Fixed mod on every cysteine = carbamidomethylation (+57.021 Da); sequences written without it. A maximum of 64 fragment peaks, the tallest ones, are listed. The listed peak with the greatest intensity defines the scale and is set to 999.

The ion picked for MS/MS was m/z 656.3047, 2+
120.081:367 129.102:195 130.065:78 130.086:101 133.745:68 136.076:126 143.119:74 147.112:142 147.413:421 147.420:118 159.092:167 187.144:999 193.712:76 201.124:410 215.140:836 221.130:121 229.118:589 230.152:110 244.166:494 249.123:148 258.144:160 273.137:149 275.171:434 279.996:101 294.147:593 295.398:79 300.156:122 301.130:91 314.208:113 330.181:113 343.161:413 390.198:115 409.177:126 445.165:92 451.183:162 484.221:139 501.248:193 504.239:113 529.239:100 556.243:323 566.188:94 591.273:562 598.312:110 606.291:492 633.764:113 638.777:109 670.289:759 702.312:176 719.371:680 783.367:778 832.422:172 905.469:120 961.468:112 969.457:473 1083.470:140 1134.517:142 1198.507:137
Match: LDNWLNFDM[+15.9949]K
Confidence: 0.99
Competing matches: n/a
Molecular formula: C59H86N14O18S; Theoretical neutral mass: 1310.5965 Da; Intensity explained: 50%; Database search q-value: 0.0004
Peak identities:
| m/z | ion |
|---|---|
| 783.367 | y6 |
| 670.289 | y5 |
| 719.371 | y6-CH4SO |
| 294.147 | y2 |
| 229.118 | b2 |
| 606.291 | y5-CH4SO |
| 969.457 | y7 |
| 343.161 | b3 |
| 201.124 | a2 |
| 120.081 | F immonium |
| 556.243 | y4 |
| 129.102 | y1-H2O |
| 501.248 | a4 |
| 159.092 | W immonium |
| 1134.517 | y9-CH4SO |
| 147.112 | y1 |
| 1198.507 | y9 |
| 409.177 | y3 |
| 230.152 | y2-CH4SO |
| 130.086 | y1-NH3 |
| 529.239 | b4 |

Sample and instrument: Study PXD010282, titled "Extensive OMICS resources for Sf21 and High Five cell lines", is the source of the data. Species in the dataset: Spodoptera frugiperda and Trichoplusia ni. Sample details: strain: High Five; material: cells; extract: tryptic peptides, high pH reversed-phase prefractionated; method: MaxQuant Andromeda peak list, HCD FTMS. The proteins were cleaved with trypsin. Where isotope peaks gave a fragment's charge, it was converted to its singly charged m/z.